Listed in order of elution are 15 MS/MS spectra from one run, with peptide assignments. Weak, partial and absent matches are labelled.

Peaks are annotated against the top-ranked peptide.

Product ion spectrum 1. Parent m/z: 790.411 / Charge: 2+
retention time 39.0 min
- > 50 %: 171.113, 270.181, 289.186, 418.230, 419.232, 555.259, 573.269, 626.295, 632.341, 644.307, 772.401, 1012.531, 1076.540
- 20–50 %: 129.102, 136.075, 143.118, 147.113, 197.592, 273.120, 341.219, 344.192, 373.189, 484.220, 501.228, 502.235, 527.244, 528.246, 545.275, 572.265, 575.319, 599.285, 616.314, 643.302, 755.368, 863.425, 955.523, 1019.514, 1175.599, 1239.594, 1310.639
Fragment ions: {"y1 +K": 147.113, "y7": 863.425, "y9 +GV": 1019.514, "y10 +G": 1076.540, "y11 +Y": 1239.594, "y12 +A": 1310.639, "b2 +AV": 171.113, "b3 +V": 270.181, "b4 +A": 341.219, "y1-H2O": 129.102, "y9-CH4SO": 955.523, "y11-CH4SO": 1175.599, "a2": 143.118, "Imm-Y": 136.075}
Rank 1: AVVAYGGVQM[Oxidation]GQLE[Methyl]K
Confidence: leaning, 80%

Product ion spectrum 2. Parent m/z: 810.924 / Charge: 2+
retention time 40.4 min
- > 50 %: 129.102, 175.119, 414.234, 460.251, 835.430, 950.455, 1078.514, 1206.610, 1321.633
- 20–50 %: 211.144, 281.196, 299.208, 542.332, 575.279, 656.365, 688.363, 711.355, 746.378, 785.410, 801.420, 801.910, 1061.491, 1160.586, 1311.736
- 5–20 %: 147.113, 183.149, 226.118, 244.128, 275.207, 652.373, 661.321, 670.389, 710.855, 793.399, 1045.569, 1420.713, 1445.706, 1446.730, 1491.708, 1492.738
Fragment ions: {"y1 +R": 175.119, "y4 +AVD": 460.251, "y5 +D": 575.279, "y6 +L": 688.363, "y7 +F": 835.430, "y8 +D": 950.455, "y9 +Q": 1078.514, "y10 +K": 1206.610, "y11 +D": 1321.633, "y11++": 661.321, "y12 +V": 1420.713, "y12++": 710.855, "y13++ +A": 746.378, "b3 +KAV": 299.208, "b4 +D": 414.234, "b5 +K": 542.332, "b6 +Q": 670.389, "b7 +D": 785.410, "b9 +FL": 1045.569, "b10 +D": 1160.586, "y9-NH3": 1061.491, "b3-H2O": 281.196, "b6-H2O": 652.373, "precursor-H2O++": 801.420, "precursor-NH3++": 801.910, "DK internal": 244.128, "y12++ isotope": 711.355}
Rank 1: KAVDKQDFLDAVDR picked at isotope +1
Confidence: confident, 99%
Modifications: none

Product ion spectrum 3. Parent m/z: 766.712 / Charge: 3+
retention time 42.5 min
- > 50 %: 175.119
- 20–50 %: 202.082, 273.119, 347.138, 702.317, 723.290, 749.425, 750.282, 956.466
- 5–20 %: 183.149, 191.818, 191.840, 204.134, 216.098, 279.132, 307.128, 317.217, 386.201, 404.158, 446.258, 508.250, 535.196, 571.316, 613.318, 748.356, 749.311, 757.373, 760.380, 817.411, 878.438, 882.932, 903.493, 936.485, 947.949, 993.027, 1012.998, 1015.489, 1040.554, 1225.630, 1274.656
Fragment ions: {"y3 +GLK": 317.217, "y4 +E": 446.258, "y8": 903.493, "y9 +H": 1040.554, "y11 +PH": 1274.656, "y14++ +TGS": 760.380, "y15++ +N": 817.411, "y16++ +M": 882.932, "y17++ +F": 956.466, "y18++ +L": 1012.998, "b2 +SN": 202.082, "b3 +A": 273.119, "b4 +L": 386.201, "y17-NH3++": 947.949, "MNT internal": 347.138, "MNTG internal": 404.158}
Rank 1: SNALFMNTGSPHHVQMVEGLK picked at isotope +1
Confidence: confident, 99%
Modifications: none

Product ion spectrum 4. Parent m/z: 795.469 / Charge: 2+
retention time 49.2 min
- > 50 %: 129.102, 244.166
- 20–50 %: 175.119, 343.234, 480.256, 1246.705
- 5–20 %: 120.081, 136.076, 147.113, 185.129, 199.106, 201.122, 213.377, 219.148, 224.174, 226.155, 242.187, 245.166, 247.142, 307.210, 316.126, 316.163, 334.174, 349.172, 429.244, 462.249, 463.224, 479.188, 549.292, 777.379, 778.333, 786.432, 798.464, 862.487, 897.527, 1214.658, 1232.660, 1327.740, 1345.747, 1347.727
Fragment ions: {"y1 +K": 147.113, "y2 +P": 244.166, "y8": 862.487, "y12": 1246.705, "y13 +T": 1347.727, "b2 +KL": 242.187, "b3 +T": 343.234, "b8": 798.464, "b9 +V": 897.527, "b13": 1345.747, "y1-H2O": 129.102, "y2-H2O": 226.155, "b2-H2O": 224.174, "b12-H2O": 1214.658, "b13-H2O": 1327.740, "TP internal": 199.106, "VT internal": 201.122, "Imm-F": 120.081}
Rank 1: KLTPTSVAVTFSIPK picked at isotope +1
Confidence: confident, 99%
Modifications: none

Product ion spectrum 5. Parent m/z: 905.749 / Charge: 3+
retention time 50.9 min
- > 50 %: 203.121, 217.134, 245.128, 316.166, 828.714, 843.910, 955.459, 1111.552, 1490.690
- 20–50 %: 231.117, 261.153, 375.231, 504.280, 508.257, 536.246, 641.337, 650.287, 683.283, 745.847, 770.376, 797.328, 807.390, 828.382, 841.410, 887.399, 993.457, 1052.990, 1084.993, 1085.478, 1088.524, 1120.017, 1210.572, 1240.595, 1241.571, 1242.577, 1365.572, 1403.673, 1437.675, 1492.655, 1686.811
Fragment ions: {"y3 +TVR": 375.231, "y4 +E": 504.280, "y5 +H": 641.337, "y6 +E": 770.376, "y7 +A": 841.410, "y8 +N": 955.459, "y10 +GV": 1111.552, "y11 +E": 1240.595, "y12 +Y": 1403.673, "y13 +S": 1490.690, "y13++": 745.847, "y15 +PV": 1686.811, "y15++": 843.910, "y20++": 1120.017, "y22+++ +PF": 828.382, "b2 +MV": 231.117, "a2": 203.121, "PF-CO internal": 217.134, "PF internal": 245.128, "PFA internal": 316.166, "y22+++ isotope": 828.714}
Rank 1: MVPFAGYNM[Oxidation]PVSYEGVNAEHETVR picked at isotope +2
Confidence: leaning, 70%
Not ruled out: MVPFAGYN[Deamidated]M[Oxidation]PVSYEGVNAEHETVR picked at isotope +1 (doubtful, 25%)
A deamidated peptide is hard to tell from a heavier isotope of the unmodified one.

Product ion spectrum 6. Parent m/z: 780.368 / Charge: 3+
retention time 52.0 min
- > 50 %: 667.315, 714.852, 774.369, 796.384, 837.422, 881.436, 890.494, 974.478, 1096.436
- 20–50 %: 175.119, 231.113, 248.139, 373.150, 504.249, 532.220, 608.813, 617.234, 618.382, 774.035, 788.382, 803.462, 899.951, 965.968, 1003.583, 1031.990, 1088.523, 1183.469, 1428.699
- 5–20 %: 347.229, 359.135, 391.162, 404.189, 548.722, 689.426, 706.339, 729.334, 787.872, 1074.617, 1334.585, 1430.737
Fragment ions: {"y1 +R": 175.119, "y5": 504.249, "y6 +Y": 667.315, "y8 +GI": 837.422, "y9 +H": 974.478, "y10 +N": 1088.523, "y11++ +K": 608.813, "y13 +PD": 1428.699, "y13++": 714.852, "y14++ +Y": 796.384, "y16++ +GI": 881.436, "b3 +QFD": 391.162, "y13-NH3++": 706.339, "y14-NH3++": 787.872, "y17-NH3++": 965.968, "b3-H2O": 373.150, "b5-NH3": 617.234, "b6-H2O": 729.334, "a2": 248.139, "precursor-H2O+++": 774.035, "precursor-NH3+++": 774.369, "DWG internal": 359.135}
Rank 1: QFDWGIYPDKNHGIYGGNTR picked at isotope +1
Confidence: confident, 99%
Modifications: none

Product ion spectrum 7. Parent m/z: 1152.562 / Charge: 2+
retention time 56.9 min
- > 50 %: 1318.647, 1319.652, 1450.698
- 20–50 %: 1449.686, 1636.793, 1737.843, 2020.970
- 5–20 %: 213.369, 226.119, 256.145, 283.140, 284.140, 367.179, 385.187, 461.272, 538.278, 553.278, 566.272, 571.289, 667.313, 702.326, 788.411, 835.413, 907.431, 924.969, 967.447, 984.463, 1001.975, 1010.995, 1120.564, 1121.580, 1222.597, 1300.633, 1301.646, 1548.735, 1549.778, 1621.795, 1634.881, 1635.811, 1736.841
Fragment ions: {"y4": 461.272, "y8": 907.431, "y13": 1318.647, "y14 +M": 1449.686, "y17 +TSV": 1736.841, "b3 +GPQ": 283.140, "b5 +PW": 566.272, "b6 +T": 667.313, "b9 +SVM": 984.463, "y6-NH3": 702.326, "y13-H2O": 1300.633, "y19-NH3++": 1001.975, "b8-H2O": 835.413, "b9-NH3": 967.447, "a5": 538.278, "PWT-H2O internal": 367.179, "PWT internal": 385.187, "PWTSV internal": 571.289, "y13-H2O isotope": 1301.646, "y13 isotope": 1319.652, "y14 isotope": 1450.698, "y17 isotope": 1737.843}
Rank 1: GPQPWTSVMPTGGVSTEESNLK picked at isotope +2
Confidence: fairly confident, 90%
Modifications: none
From protein: Bifunctional 4-hydroxy-2-oxoglutarate aldolase/2-dehydro-3-deoxy-phosphogluconate aldolase (V1I91_03405, A0ABU7IQ66)
Residues: 155-176

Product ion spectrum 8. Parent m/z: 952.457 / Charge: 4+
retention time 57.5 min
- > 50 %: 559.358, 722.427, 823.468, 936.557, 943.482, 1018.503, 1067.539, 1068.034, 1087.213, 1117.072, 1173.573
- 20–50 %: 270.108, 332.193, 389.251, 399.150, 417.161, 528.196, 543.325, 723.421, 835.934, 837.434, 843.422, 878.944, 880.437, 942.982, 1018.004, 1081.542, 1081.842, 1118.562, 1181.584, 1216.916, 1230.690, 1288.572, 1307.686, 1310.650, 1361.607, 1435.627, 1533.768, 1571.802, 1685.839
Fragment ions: {"y3 +NKK": 389.251, "y5 +GI": 559.358, "y6 +Y": 722.427, "y7 +T": 823.468, "y8 +L": 936.557, "y10 +FF": 1230.690, "y14++": 835.934, "y17++ +NYS": 1018.004, "y18++ +V": 1067.539, "y19++ +V": 1117.072, "y20++ +E": 1181.584, "y28+++": 1087.213, "b4": 417.161, "b24++": 1361.607, "y29-H2O++": 1685.839, "b3-H2O": 270.108, "b4-H2O": 399.150, "b5-H2O": 528.196, "y17++ isotope": 1018.503, "y18++ isotope": 1068.034}
Rank 1: GTEEEPDRVTNNTEVVNYSHSTDFFLTYGINKK picked at isotope +2
Confidence: leaning, 65%
Not ruled out: GTEEEPDRVTN[Deamidated]NTEVVNYSHSTDFFLTYGINKK picked at isotope +1 (doubtful, 15%); GTEEEPDRVTNN[Deamidated]TEVVNYSHSTDFFLTYGINKK picked at isotope +1 (doubtful, 10%)
A deamidated peptide is hard to tell from a heavier isotope of the unmodified one.

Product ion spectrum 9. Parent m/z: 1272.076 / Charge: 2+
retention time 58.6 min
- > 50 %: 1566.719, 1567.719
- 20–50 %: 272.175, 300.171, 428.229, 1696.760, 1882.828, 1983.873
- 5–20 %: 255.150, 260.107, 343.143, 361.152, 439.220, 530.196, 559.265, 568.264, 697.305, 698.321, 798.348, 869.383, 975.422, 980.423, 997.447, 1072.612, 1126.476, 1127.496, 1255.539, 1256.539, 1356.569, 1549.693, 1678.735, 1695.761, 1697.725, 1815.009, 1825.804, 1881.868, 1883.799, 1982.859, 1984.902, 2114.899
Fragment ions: {"y3 +YEK": 439.220, "y4 +E": 568.264, "y5 +E": 697.305, "y6 +T": 798.348, "y7 +A": 869.383, "y8 +Q": 997.447, "y9 +E": 1126.476, "y10 +E": 1255.539, "y11 +T": 1356.569, "y13 +PL": 1566.719, "y14 +E": 1695.761, "y17 +TGE": 1982.859, "b2 +WI": 300.171, "b3 +Q": 428.229, "b4 +M": 559.265, "b8": 975.422, "y8-NH3": 980.423, "y13-NH3": 1549.693, "y14-NH3": 1678.735, "a2": 272.175, "QM internal": 260.107, "QMT-H2O internal": 343.143, "QMT internal": 361.152, "y10 isotope": 1256.539, "y13 isotope": 1567.719, "y14 isotope": 1696.760, "y17 isotope": 1983.873}
Rank 1: WIQMTGEEPLTEEQATEEYEK picked at isotope +2
Confidence: confident, 99%
Modifications: none

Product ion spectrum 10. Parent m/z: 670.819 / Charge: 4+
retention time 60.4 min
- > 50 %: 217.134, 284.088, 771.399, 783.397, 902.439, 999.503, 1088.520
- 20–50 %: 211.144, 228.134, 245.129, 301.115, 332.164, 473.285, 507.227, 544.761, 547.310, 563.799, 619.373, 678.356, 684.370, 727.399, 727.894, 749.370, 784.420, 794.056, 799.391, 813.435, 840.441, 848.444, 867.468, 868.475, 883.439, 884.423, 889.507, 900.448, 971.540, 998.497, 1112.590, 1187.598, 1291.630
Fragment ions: {"y5": 547.310, "y6 +H": 684.370, "y7 +S": 771.399, "y8 +M": 902.439, "y9 +W": 1088.520, "y9++": 544.761, "y10 +V": 1187.598, "b3 +GNE": 301.115, "y8-H2O": 884.423, "b3-NH3": 284.088, "PFFD internal": 507.227}
Rank 1: GNEPFFDKVDAGSQVWMSHADTIK picked at isotope +1
Confidence: fairly confident, 90%
Modifications: none

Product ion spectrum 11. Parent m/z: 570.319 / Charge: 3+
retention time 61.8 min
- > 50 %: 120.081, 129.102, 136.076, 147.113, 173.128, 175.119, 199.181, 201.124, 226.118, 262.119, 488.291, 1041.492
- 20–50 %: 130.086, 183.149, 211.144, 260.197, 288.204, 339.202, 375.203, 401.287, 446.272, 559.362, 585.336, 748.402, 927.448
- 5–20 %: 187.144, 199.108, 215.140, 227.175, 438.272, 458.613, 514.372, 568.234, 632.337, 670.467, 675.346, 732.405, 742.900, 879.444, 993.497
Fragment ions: {"y1 +K": 147.113, "b5": 585.336, "b6 +Y": 748.402, "b7 +M": 879.444, "b11++": 675.346, "y1-H2O": 129.102, "y1-NH3": 130.086, "Imm-Y": 136.076}
Rank 1: RSLLDYMIKNDIVK picked at isotope +1
Confidence: leaning, 80%

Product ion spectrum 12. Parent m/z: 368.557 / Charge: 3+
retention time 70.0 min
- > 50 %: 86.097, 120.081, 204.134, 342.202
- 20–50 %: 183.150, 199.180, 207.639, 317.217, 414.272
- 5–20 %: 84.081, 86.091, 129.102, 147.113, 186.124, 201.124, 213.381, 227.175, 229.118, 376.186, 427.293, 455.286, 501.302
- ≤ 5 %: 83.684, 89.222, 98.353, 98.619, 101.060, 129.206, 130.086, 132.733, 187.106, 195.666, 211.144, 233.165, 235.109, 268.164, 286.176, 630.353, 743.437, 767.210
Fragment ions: {"y1 +K": 147.113, "y2 +G": 204.134, "y3 +I": 317.217, "y4 +P": 414.272, "y4++": 207.639, "y5 +S": 501.302, "b2 +II": 227.175, "b3 +D": 342.202, "b4 +L": 455.286, "y1-H2O": 129.102, "y1-NH3": 130.086, "y2-H2O": 186.124, "y2-NH3": 187.106, "y7-H2O": 743.437, "a2": 199.180, "a4": 427.293, "PI-CO internal": 183.150, "ID-CO internal": 201.124, "PI internal": 211.144, "ID internal": 229.118, "FS internal": 235.109, "PIG internal": 268.164, "DLF internal": 376.186, "Imm-K-NH3": 84.081, "Imm-L/I": 86.097, "Imm-F": 120.081}
Rank 1: IIDLFSPIGK picked at isotope +1
Confidence: confident, 99%
Modifications: none

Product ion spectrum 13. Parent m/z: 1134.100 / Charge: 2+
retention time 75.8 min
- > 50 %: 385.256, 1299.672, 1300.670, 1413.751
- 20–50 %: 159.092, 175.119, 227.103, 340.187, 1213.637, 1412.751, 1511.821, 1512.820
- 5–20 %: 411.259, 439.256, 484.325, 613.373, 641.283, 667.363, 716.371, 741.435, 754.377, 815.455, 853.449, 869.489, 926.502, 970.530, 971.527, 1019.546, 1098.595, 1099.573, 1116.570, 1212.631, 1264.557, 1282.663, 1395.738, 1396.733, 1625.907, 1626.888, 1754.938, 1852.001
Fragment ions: {"y1 +R": 175.119, "y3 +PL": 385.256, "y4 +V": 484.325, "y5 +E": 613.373, "y6 +Q": 741.435, "y7 +Q": 869.489, "y8 +T": 970.530, "y9 +Q": 1098.595, "y10 +N[Deamidated]": 1213.637, "y11 +S": 1300.670, "y12 +L": 1413.751, "y13 +V": 1512.820, "y14 +L": 1625.907, "y15 +E": 1754.938, "y16 +P": 1852.001, "y16++": 926.502, "y17++ +W": 1019.546, "b5": 641.283, "b6 +L": 754.377, "b7 +V": 853.449, "y11-H2O": 1282.663, "y12-H2O": 1395.738, "y12-NH3": 1396.733, "PE internal": 227.103, "PEL internal": 340.187, "PELV internal": 439.256, "Imm-W": 159.092, "y8 isotope": 971.527}
Rank 1: LDWPELVLSN[Deamidated]QTQQEVPLR picked at isotope +1
Confidence: tentative, 55%
Not ruled out: LDWPELVLSNQTQQEVPLR picked at isotope +2 (doubtful, 15%); LDWPELVLSNQ[Deamidated]TQQEVPLR picked at isotope +1 (doubtful, 15%)
A deamidated peptide is hard to tell from a heavier isotope of the unmodified one.

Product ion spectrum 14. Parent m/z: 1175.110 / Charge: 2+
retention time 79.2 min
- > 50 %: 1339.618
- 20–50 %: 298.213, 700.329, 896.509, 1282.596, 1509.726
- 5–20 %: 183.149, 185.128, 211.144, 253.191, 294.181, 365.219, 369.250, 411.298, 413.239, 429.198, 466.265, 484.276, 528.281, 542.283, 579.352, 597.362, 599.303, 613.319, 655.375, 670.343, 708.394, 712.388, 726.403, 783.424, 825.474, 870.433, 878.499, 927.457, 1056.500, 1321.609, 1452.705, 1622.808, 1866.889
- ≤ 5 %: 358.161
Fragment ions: {"y2 +FK": 294.181, "y3 +A": 365.219, "y4 +Y": 528.281, "y6 +GD": 700.329, "y8 +GI": 870.433, "y9 +G": 927.457, "y10 +E": 1056.500, "y12 +PE": 1282.596, "y13 +G": 1339.618, "y14 +I": 1452.705, "y15 +G": 1509.726, "y16 +L": 1622.808, "y18 +DE": 1866.889, "b2 +LA": 185.128, "b3 +I": 298.213, "b4 +L": 411.298, "b6 +AD": 597.362, "b7 +E": 726.403, "b9 +LG": 896.509, "y13-H2O": 1321.609, "b6-H2O": 579.352, "b7-H2O": 708.394, "b9-H2O": 878.499, "DEL internal": 358.161, "AILA internal": 369.250, "ILAD internal": 413.239, "LADE internal": 429.198}
Rank 1: LAILADELGIGPEEGGIGDYAFK picked at isotope +1
Confidence: confident, 99%
Modifications: none

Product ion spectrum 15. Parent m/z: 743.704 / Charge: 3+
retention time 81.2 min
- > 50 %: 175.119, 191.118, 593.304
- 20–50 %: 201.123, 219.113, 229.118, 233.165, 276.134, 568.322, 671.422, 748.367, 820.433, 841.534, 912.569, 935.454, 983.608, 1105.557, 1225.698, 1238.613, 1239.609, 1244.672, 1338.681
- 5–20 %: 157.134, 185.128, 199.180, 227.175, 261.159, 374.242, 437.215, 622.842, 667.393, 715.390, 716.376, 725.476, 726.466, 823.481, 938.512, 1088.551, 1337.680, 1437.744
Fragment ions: {"y1 +R": 175.119, "y3 +FD": 437.215, "y3++": 219.113, "y5 +GV": 593.304, "y7 +NI": 820.433, "y8 +D": 935.454, "y10 +GL": 1105.557, "y10-NH3": 1088.551}
Rank 1: SGTNLFEGGFLGLDNIGVFDR picked at isotope +1
Confidence: leaning, 70%
Not ruled out: SGTDLFEGGFLGLDNIGVFDR (doubtful, 15%)
More than one peptide fits the precursor and some of the fragments.

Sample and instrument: The biological source of the sample is Maribacter sp. MAR_2009_72. The study asks how particle-associated Maribacter strains degrade laminarin without a canonical polysaccharide utilization locus. Maribacter sp. MAR_2009_72 was grown on limiting casamino acids alone or with added laminarin, glucose or galactose, in triplicate cultures, and whole-cell proteomes were compared. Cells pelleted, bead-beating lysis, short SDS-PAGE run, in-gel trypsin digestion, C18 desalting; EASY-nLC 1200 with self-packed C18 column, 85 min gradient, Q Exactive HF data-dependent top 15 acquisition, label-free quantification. Recorded for this sample: strain: MAR_2009_72 (DSM 29384); material: cells; medium: HaHa_100V with 0.3 g/L casamino acids; treatment: galactose; dose: 2 g/L; time: harvest at OD600 0.25. The peptides come from proteins digested with trypsin. The measurements used Q Exactive HF as the mass spectrometer and HCD for fragmentation.